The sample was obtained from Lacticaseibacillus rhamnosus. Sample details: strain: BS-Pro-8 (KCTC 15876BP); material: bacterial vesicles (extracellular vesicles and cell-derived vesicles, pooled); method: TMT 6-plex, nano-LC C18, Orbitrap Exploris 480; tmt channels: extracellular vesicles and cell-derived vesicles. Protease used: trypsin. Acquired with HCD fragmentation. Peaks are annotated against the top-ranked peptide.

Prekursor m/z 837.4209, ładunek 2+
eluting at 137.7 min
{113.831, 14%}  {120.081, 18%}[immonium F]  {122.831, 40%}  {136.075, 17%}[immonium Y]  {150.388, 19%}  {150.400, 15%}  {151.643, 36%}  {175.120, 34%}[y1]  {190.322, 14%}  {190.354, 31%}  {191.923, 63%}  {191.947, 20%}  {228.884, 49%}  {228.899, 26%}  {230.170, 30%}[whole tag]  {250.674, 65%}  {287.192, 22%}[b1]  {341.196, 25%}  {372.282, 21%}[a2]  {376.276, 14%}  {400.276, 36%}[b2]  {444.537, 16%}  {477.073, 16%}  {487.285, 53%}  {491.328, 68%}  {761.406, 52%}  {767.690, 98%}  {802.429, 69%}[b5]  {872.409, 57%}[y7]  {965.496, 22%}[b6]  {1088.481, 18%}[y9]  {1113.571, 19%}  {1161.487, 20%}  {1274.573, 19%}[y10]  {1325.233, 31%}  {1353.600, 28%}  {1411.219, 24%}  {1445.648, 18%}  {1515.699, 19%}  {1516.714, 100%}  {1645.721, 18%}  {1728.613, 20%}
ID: (tmt)-GLWTDYFQGMAR, probability 99%
Mods: a TMT 6/10/11-plex tag on the N-terminus; Theoretical neutral mass: 1672.8235 Da; Error: +2.3 ppm; Cleavages seen: 6 of 11; Taxon: Lacticaseibacillus rhamnosus; Observed mass: 1672.827 Da; Order taken from the database: T4-D5, F7-A11